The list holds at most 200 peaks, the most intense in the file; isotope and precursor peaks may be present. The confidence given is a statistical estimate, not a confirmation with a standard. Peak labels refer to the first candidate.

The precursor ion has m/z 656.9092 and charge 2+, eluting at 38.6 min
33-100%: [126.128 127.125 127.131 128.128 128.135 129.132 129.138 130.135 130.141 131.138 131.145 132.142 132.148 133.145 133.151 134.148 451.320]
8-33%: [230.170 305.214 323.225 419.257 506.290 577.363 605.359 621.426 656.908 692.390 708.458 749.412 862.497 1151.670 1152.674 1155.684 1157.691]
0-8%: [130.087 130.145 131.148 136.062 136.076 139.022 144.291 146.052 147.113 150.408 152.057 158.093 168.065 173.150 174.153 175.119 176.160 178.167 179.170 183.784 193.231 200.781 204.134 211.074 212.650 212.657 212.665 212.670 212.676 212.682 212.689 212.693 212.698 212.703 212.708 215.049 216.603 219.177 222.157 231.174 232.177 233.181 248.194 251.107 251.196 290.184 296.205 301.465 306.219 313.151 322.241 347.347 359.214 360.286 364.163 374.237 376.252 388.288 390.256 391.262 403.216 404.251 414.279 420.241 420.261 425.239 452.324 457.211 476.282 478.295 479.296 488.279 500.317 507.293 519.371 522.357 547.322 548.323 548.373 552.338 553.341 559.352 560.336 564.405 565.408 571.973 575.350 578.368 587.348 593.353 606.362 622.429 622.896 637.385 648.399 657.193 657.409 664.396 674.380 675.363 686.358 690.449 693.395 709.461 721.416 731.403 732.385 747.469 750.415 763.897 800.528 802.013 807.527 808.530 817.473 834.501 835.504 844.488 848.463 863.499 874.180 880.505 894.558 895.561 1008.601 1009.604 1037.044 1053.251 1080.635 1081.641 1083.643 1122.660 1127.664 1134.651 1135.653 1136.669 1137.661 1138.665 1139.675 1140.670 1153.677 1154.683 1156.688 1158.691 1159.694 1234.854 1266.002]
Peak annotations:
126.128 → tag reporter
127.125 → tag reporter
127.131 → tag reporter
128.128 → tag reporter
128.135 → tag reporter
129.132 → tag reporter
129.138 → tag reporter
130.135 → tag reporter
130.141 → tag reporter
130.145 → tag reporter
131.138 → tag reporter
131.145 → tag reporter
131.148 → tag reporter
132.142 → tag reporter
132.148 → tag reporter
133.145 → tag reporter
133.151 → tag reporter
134.148 → tag reporter
305.214 → tag ion
306.219 → tag ion isotope
391.262 → a_1
419.257 → b_1
420.261 → b_1 isotope
451.320 → y_1
452.324 → y_1 isotope
478.295 → a_2
479.296 → a_2 isotope
488.279 → b_2-H2O
506.290 → b_2
507.293 → b_2 isotope
564.405 → y_2
565.408 → y_2 isotope
577.363 → a_3
578.368 → a_3 isotope
587.348 → b_3-H2O
605.359 → b_3
606.362 → b_3 isotope
621.426 → y_3
622.429 → y_3 isotope
648.399 → parent-NH3++
656.908 → parent++
657.409 → parent++ isotope
664.396 → a_4
674.380 → b_4-H2O
675.363 → b_4-NH3
690.449 → y_4-H2O
692.390 → b_4
693.395 → b_4 isotope
708.458 → y_4
709.461 → y_4 isotope
721.416 → a_5
731.403 → b_5-H2O
732.385 → b_5-NH3
749.412 → b_5
750.415 → b_5 isotope
807.527 → y_5
808.530 → y_5 isotope
834.501 → a_6
835.504 → a_6 isotope
844.488 → b_6-H2O
862.497 → b_6
863.499 → b_6 isotope
894.558 → y_6
895.561 → y_6 isotope
Ranked matches: {"[TMTpro]-NSVSGIK[TMTpro]": "almost certain"}
Modified residues: a TMTpro tag on the N-terminus and a TMTpro tag on K7
Error: +2.4 ppm
Backbone bonds with an ion: 6 of 6
Taxon: Mus musculus
Observed mass: 1311.804 Da
Residues whose order the peaks leave open: none

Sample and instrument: The sample was obtained from Mus musculus. Cells were lysed, digested, desalted and labelled with TMT16, then pooled. The pool was separated by high-pH HPLC into 40 fractions concatenated to 20. Phosphopeptides were enriched with TiO2 and analysed on a Q Exactive HF. The sample: run type: fraction series; material: leukemia cells from xenograft; health: CRLF2-rearranged Ph-like B-cell acute lymphoblastic leukemia; treatment: ruxolitinib in vivo; extract: TiO2 phosphopeptide enrichment; mixed channels: ruxolitinib 0, 3, 7, 28, 56 days in two xenograft models; fraction: 18. Digestion: trypsin. Instrument: Q Exactive HF; fragmentation: HCD.